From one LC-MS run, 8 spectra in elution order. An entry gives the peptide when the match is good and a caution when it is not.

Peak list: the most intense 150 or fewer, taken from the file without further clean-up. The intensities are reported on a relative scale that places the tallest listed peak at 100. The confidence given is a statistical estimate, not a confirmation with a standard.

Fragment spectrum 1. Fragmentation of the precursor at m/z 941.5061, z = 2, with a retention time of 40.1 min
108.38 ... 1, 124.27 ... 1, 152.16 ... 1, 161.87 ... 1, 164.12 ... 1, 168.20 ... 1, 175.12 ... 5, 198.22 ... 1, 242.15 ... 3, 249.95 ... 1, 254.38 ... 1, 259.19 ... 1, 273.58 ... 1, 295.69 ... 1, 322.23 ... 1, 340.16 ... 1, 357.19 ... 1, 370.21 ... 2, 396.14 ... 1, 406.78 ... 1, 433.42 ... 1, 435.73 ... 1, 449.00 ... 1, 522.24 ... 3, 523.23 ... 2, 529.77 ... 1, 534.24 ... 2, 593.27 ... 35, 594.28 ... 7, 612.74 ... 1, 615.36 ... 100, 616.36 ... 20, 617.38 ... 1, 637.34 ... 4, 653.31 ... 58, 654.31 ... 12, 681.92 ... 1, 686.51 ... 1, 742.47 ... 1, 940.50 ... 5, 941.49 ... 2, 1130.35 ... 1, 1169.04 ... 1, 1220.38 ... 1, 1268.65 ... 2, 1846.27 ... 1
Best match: no confident match

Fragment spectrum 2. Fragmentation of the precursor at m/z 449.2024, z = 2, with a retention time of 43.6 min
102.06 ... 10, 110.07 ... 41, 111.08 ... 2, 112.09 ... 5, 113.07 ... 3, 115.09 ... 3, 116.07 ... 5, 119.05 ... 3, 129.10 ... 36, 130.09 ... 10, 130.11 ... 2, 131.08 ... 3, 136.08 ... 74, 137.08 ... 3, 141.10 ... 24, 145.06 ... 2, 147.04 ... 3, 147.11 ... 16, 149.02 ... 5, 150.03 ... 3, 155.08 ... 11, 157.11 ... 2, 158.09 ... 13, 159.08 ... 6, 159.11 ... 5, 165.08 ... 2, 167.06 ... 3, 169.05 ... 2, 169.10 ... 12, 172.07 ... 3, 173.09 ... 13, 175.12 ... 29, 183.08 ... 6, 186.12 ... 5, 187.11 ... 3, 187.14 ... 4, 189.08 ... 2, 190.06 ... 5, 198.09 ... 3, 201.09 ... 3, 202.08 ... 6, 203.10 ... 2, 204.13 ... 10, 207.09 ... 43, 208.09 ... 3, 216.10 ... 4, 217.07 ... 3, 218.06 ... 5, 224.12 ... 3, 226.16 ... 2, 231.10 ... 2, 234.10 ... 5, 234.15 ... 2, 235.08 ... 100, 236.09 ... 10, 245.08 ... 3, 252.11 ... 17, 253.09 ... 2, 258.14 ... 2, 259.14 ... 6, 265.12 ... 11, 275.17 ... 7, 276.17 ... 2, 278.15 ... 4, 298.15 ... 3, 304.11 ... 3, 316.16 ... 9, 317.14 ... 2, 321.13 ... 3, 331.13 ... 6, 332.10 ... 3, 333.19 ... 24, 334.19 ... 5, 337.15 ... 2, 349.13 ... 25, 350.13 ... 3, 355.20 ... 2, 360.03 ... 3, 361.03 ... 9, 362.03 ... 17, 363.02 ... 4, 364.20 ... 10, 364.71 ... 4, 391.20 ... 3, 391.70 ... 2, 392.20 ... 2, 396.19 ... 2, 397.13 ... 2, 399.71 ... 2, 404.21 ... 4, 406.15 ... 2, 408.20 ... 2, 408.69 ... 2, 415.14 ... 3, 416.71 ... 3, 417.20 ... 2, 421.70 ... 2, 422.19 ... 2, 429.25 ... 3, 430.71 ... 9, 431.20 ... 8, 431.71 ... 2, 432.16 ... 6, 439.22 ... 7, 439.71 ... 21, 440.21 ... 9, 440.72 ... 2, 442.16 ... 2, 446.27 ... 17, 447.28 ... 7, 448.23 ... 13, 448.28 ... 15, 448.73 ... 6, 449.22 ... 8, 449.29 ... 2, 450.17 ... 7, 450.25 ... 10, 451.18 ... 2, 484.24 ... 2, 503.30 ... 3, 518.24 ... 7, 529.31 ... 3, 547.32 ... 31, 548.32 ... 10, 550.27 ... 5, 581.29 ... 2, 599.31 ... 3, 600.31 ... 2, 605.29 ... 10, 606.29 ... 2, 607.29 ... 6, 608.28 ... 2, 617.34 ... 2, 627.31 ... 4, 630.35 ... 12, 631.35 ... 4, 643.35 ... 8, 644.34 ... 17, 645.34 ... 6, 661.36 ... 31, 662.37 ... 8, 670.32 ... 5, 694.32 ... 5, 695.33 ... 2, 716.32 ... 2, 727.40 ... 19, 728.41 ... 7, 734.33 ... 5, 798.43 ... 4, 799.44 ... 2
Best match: unidentified

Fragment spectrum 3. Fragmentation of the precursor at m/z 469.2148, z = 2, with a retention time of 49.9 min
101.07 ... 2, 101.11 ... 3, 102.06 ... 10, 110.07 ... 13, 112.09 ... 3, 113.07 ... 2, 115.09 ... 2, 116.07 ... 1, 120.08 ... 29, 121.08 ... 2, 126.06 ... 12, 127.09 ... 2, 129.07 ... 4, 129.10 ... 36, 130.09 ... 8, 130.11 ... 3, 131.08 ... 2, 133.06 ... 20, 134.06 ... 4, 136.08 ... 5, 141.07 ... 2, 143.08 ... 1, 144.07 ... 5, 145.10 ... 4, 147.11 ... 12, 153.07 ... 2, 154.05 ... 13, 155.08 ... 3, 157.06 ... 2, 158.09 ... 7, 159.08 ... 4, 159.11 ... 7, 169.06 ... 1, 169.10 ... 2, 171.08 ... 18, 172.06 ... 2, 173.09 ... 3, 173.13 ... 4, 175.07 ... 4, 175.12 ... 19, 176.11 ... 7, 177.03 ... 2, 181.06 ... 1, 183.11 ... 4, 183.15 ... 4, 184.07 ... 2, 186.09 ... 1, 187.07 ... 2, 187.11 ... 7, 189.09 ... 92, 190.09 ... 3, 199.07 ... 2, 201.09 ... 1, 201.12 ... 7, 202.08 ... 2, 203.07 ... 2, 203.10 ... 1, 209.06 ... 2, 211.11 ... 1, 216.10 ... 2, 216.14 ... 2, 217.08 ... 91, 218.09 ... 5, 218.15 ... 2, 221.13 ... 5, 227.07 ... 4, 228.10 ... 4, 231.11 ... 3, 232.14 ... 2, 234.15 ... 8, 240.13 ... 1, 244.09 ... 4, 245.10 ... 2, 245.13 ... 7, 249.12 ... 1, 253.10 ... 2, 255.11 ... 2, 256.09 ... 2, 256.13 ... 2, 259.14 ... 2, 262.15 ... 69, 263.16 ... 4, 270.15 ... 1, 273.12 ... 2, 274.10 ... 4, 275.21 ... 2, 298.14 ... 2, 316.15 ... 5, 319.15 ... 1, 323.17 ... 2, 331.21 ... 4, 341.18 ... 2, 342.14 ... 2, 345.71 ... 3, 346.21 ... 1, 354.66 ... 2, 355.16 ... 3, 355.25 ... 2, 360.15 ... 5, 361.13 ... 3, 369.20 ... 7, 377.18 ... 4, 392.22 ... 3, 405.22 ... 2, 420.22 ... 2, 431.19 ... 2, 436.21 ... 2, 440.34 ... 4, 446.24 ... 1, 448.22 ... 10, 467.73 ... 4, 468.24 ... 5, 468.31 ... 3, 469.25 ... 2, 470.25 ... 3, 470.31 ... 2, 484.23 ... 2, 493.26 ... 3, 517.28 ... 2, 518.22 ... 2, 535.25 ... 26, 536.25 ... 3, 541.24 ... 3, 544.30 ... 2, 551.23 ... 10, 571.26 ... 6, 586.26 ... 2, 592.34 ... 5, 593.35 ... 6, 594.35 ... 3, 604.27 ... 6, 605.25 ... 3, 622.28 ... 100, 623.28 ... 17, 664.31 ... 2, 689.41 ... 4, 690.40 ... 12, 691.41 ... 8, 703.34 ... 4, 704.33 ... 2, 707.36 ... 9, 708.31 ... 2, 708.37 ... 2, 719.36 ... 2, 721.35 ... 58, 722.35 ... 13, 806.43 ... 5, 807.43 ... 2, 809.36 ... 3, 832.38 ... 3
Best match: SEVSSADSR
Estimated confidence: 99%
Runners-up: none
Explained peaks:
mz,ion
175.12,y1
262.15,y2
377.18,y3
448.22,y4
535.25,y5
622.28,y6
721.35,y7
217.08,b2
316.15,b3
158.09,y1-NH3
245.13,y2-NH3
360.15,y3-NH3
431.19,y4-NH3
216.10,y4-NH3(2+)
518.22,y5-NH3
604.27,y6-H2O
605.25,y6-NH3
703.34,y7-H2O
832.38,y8-H2O
199.07,b2-H2O
298.14,b3-H2O
189.09,a2
131.08,SA-CO internal
141.07,SA-H2O internal
157.06,SS-H2O internal
159.08,SA internal
159.11,VS-CO internal
169.10,VS-H2O internal
175.07,SS internal
187.07,AD internal
187.11,VS internal
203.07,DS internal
256.09,SAD-H2O internal
274.10,SAD internal
361.13,SSAD internal
102.06,immonium E
112.09,immonium R-NH3
190.09,a2 iso1
218.09,b2 iso1
263.16,y2 iso1
536.25,y5 iso1
623.28,y6 iso1
722.35,y7 iso1
Apparently also in the isolation window: KVDVTGTSK/2 at m/z 467.76, with y1 147.11, y2 234.15, y4 392.22, y5 493.26, y7 707.36, y8 806.43

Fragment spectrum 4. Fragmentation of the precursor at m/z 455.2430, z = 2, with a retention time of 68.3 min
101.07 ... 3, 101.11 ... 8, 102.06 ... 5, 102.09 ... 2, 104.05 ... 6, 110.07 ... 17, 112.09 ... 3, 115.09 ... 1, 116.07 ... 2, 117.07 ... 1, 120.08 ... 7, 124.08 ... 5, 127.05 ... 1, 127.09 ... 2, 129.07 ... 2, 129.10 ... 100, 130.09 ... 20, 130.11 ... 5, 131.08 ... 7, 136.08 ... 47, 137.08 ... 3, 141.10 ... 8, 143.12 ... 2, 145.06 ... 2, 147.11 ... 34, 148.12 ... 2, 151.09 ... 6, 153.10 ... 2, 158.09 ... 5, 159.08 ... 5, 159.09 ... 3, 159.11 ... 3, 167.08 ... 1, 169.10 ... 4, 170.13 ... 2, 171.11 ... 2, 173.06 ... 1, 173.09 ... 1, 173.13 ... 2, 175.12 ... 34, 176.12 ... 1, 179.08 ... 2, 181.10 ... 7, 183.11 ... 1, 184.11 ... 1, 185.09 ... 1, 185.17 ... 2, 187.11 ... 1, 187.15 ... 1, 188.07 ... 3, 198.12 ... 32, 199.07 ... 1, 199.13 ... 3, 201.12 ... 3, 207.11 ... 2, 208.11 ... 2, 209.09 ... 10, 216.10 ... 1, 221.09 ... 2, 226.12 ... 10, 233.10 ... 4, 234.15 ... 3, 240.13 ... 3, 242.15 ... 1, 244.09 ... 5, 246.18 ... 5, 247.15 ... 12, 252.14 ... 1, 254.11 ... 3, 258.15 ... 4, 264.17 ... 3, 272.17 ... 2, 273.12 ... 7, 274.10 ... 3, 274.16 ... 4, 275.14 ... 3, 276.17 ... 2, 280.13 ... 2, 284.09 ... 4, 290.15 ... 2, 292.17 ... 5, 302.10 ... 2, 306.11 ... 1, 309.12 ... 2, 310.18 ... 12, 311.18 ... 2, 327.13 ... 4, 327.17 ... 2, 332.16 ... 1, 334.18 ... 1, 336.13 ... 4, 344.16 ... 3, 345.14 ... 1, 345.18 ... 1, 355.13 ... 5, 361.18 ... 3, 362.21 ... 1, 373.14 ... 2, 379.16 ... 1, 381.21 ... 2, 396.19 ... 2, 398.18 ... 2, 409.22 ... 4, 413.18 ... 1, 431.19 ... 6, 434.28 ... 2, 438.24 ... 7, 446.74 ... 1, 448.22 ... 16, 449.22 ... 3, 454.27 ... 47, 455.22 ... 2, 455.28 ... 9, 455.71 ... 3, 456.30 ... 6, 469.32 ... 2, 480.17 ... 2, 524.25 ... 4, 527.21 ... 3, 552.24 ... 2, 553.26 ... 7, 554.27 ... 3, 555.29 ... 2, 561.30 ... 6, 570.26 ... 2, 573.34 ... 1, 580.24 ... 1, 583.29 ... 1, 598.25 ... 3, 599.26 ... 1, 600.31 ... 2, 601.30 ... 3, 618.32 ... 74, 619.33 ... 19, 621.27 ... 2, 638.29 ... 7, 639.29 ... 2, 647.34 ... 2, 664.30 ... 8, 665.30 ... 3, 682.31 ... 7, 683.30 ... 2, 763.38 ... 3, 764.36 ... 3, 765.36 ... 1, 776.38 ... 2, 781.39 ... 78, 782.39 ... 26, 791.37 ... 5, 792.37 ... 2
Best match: KYGISADR
Estimated confidence: 99%
Runners-up: none
Explained peaks:
mz,ion
175.12,y1
290.15,y2
361.18,y3
448.22,y4
561.30,y5
618.32,y6
781.39,y7
292.17,b2
158.09,y1-NH3
273.12,y2-NH3
344.16,y3-NH3
431.19,y4-NH3
216.10,y4-NH3(2+)
600.31,y6-H2O
601.30,y6-NH3
763.38,y7-H2O
764.36,y7-NH3
274.16,b2-H2O
275.14,b2-NH3
332.16,b3-NH3
101.11,a1
264.17,a2
446.74,precursor-NH3(2+)
240.13,GIS-H2O internal
258.15,GIS internal
274.10,SAD internal
334.18,YGI internal
112.09,immonium R-NH3
136.08,immonium Y
137.08,immonium Y iso1
176.12,y1 iso1
449.22,y4 iso1
619.33,y6 iso1
765.36,y7-NH3 iso1
782.39,y7 iso1

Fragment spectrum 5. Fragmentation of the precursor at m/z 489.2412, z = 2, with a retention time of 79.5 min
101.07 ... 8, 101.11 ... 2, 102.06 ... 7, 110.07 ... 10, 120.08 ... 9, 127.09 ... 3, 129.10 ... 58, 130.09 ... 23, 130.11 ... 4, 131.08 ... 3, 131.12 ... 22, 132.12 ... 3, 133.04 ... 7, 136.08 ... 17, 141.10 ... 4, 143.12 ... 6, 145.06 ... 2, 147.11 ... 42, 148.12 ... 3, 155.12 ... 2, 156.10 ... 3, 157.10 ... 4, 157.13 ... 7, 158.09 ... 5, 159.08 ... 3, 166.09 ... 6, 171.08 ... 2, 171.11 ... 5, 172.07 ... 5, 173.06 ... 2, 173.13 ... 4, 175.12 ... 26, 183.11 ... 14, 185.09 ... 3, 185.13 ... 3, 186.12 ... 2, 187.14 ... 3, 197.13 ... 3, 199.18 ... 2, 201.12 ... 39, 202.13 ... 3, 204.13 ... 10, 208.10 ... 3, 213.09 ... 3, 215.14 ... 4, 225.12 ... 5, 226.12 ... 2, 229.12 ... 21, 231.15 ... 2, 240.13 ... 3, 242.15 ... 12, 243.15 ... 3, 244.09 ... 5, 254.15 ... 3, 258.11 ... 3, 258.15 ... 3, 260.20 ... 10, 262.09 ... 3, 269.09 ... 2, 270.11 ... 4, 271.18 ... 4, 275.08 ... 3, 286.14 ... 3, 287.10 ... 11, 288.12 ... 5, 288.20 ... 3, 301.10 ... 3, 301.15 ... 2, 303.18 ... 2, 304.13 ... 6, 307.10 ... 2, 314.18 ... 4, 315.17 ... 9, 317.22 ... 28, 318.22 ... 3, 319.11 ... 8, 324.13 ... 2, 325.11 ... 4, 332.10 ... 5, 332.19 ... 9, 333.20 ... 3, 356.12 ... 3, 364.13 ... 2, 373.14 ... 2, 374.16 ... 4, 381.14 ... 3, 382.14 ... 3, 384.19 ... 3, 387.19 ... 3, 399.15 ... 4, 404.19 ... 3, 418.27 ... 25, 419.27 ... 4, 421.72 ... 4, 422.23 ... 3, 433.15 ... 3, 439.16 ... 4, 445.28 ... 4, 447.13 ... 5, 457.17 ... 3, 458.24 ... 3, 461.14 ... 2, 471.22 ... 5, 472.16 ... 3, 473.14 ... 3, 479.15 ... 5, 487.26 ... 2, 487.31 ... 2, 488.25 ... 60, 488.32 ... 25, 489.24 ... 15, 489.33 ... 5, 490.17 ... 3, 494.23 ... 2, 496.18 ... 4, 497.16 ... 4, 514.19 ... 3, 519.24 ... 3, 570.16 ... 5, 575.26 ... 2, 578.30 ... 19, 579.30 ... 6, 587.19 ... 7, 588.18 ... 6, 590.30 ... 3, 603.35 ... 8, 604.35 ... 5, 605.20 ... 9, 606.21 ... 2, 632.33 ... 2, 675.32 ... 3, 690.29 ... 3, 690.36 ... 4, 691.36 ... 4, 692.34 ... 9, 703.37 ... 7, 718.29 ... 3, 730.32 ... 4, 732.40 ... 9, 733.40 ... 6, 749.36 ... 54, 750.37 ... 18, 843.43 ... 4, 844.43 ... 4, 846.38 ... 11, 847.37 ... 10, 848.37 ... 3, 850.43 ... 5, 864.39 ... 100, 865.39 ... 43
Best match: no reliable match

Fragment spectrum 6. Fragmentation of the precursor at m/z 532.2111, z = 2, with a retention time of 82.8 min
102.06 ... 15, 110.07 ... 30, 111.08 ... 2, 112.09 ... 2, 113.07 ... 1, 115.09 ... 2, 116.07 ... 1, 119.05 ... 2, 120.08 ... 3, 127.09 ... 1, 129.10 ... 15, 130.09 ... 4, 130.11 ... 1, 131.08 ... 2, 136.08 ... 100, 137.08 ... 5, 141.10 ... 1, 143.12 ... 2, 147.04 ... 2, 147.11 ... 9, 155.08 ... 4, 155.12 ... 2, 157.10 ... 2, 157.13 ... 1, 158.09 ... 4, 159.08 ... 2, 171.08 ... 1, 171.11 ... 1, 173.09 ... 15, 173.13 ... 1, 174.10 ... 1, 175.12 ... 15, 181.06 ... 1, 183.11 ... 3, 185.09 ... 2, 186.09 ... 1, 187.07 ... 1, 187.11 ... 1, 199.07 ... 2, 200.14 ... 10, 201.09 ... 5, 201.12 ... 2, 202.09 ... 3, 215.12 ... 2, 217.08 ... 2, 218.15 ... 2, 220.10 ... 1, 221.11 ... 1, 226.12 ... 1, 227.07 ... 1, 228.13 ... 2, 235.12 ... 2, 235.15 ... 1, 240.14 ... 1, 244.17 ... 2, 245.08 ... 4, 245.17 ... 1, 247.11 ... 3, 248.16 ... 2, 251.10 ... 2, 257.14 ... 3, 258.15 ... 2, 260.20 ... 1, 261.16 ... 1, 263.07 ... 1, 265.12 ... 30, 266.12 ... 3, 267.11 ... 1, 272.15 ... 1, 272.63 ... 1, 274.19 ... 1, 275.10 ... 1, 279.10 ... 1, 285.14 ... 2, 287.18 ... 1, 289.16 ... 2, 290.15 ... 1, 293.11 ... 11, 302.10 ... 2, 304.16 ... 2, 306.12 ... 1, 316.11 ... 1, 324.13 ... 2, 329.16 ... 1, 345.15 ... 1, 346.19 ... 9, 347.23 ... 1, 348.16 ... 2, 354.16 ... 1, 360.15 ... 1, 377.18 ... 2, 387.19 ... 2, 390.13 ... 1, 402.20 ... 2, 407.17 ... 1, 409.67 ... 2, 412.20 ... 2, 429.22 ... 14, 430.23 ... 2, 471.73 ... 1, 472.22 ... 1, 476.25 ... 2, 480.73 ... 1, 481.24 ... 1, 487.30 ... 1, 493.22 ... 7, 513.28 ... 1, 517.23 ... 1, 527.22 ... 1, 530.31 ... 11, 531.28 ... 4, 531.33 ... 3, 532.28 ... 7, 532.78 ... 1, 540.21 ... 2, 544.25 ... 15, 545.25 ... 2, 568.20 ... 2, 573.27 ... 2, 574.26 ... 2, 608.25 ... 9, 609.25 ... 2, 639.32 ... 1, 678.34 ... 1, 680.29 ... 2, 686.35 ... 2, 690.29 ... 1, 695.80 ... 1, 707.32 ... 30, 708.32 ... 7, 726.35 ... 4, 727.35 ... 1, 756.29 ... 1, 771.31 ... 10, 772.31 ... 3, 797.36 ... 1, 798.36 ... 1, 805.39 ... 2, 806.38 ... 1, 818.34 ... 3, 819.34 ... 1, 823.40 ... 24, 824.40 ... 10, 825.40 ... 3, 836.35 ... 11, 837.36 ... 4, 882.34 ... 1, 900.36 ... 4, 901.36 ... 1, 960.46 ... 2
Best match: unidentified

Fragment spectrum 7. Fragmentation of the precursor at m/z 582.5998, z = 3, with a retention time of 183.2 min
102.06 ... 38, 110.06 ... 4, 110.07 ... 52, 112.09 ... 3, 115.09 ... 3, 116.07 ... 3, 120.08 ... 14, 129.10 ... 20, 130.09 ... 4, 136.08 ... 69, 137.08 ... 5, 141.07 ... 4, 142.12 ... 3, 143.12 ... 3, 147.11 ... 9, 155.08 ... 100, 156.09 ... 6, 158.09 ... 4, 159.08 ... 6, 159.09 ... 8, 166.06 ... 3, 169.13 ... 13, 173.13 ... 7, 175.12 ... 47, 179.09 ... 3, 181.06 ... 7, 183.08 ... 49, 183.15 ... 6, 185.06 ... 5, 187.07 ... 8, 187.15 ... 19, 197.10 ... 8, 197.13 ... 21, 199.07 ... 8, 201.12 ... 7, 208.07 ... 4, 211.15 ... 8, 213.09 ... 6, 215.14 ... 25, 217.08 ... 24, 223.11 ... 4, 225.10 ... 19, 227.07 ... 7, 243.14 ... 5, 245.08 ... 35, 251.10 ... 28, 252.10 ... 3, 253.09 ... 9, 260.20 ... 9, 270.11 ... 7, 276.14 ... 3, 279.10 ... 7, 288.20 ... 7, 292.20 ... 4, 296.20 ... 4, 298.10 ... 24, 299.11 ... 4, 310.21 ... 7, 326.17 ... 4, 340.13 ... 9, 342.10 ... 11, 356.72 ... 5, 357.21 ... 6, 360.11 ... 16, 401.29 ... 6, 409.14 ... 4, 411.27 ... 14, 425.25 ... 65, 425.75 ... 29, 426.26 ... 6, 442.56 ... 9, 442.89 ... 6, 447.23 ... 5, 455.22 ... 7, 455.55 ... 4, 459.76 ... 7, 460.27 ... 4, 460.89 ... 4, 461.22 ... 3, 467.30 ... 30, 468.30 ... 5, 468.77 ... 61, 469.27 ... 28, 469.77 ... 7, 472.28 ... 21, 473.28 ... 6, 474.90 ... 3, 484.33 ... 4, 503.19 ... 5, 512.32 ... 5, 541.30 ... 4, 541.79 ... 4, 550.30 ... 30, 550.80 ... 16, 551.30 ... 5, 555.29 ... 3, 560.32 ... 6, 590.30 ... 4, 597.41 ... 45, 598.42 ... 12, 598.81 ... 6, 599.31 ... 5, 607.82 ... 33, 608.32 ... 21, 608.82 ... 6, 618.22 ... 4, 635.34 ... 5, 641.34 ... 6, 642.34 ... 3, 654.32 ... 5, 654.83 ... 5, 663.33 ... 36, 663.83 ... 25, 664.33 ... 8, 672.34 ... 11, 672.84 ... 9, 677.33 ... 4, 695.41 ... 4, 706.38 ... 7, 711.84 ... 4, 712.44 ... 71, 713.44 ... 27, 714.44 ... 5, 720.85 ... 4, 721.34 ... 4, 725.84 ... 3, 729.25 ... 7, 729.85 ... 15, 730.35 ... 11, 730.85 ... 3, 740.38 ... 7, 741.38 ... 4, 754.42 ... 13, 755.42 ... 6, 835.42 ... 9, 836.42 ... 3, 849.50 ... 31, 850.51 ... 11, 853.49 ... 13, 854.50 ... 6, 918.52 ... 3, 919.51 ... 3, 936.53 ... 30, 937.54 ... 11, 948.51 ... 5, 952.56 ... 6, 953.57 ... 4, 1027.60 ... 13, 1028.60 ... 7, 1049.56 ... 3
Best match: none found

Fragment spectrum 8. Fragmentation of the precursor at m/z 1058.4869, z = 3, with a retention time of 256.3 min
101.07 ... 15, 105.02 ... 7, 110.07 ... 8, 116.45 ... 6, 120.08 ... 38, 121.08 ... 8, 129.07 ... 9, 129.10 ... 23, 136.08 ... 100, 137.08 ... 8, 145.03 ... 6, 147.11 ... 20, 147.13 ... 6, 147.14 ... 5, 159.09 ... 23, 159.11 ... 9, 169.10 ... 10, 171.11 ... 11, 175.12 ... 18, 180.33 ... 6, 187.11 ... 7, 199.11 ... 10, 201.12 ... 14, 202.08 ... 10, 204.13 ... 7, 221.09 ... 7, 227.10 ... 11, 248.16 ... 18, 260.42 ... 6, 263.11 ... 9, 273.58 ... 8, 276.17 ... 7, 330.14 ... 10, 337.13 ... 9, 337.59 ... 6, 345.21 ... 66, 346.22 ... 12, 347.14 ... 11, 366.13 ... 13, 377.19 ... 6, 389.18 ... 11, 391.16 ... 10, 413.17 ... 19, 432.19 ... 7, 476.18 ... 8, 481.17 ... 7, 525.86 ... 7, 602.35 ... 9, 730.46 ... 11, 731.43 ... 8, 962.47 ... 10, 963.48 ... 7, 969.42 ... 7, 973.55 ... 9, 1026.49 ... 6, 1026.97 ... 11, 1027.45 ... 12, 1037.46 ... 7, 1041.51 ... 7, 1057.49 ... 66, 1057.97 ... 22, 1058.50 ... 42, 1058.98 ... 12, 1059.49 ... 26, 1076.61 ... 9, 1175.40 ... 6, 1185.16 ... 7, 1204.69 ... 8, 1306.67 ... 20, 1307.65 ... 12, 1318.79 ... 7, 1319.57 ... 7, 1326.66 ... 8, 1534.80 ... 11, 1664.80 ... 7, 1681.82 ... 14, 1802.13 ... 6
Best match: GASGGYSVGYDSYDLFDLGEFDQKGSIPTK
Estimated confidence: 90%
Runners-up: none
Explained peaks:
mz,ion
147.11,y1
248.16,y2
345.21,y3
602.35,y6
730.46,y7
973.55,y9
1306.67,y12
1534.80,y14
129.07,b2
330.14,b5
129.10,y1-H2O
101.07,a2
1058.50,precursor(3+)
159.11,SV-CO internal
169.10,SV-H2O internal
171.11,LG internal
187.11,SV internal
199.11,PT internal
201.12,SI internal
202.08,SGG internal
366.13,YDS internal
391.16,FDQ internal
120.08,immonium F
136.08,immonium Y
137.08,immonium Y iso1
346.22,y3 iso1

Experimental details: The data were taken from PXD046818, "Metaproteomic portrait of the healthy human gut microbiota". Re-analysis of ten public label-free fecal metaproteomics datasets from healthy adults across several countries, aiming to define core and variable gut microbial functions and taxon contributions to metabolic pathways. Results are rank-based or averaged across datasets because preparation and analytical methods differ. Recorded for this sample: organism: human gut metagenome; material: feces; clinical group: healthy. Protease for the digest: trypsin. Acquisition details: instrument orbitrap, fragmentation HCD.